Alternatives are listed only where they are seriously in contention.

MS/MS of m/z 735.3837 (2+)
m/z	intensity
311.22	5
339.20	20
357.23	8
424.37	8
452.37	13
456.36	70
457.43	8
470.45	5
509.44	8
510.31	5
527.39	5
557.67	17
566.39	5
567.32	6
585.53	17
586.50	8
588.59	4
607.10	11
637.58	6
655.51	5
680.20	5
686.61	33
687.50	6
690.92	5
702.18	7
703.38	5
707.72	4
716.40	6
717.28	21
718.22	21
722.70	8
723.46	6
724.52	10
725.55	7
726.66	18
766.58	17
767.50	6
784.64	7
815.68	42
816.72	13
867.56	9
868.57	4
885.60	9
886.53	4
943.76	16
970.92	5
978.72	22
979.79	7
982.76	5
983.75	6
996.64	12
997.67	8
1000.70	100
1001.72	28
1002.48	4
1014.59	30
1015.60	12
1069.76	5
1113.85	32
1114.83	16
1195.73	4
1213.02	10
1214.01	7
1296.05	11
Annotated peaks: 456.36 y_4; 585.53 y_5 +E; 686.61 y_6 +T; 815.68 y_7 +E; 943.76 y_8 +Q; 1000.70 y_9 +G; 1113.85 y_10 +I; 557.67 y_10^2+; 1213.02 y_11 +V; 607.10 y_11^2+; 357.23 b_3 +EQV; 470.45 b_4 +I; 527.39 b_5 +G; 655.51 b_6 +Q; 784.64 b_7 +E; 885.60 b_8 +T; 1014.59 b_9 +E; 1296.05 b_12 +PAL; 982.76 y_9-18; 983.75 y_9-17; 339.20 b_3-18; 452.37 b_4-18; 509.44 b_5-18; 637.58 b_6-18; 766.58 b_7-18; 867.56 b_8-18; 996.64 b_9-18; 726.66 precursor-18^2+; 457.43 y_4 isotope; 586.50 y_5 isotope; 687.50 y_6 isotope; 816.72 y_7 isotope; 886.53 b_8 isotope; 1001.72 y_9 isotope; 1015.60 b_9 isotope; 1114.83 y_10 isotope; 1214.01 y_11 isotope
Top candidate: EQVIGQETEPALR
Probability: 0.99
Modifications: none | Elemental formula: C62H104N18O23 | Precursor mass error: +0.5 ppm | Intensity explained: 76% | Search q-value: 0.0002 | Organism: Selaginella moellendorffii

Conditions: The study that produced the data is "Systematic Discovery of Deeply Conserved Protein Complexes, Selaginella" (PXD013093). In terms of species, the sample is from Selaginella moellendorffii. Experimental condition: run type: fraction series; material: green tissue; extract: native protein extract, size exclusion chromatography; fraction: SEC fraction 03. The protease used was trypsin. These spectra were measured on Orbitrap Fusion Lumos. Expect fragment mass errors of up to 0.5 m/z.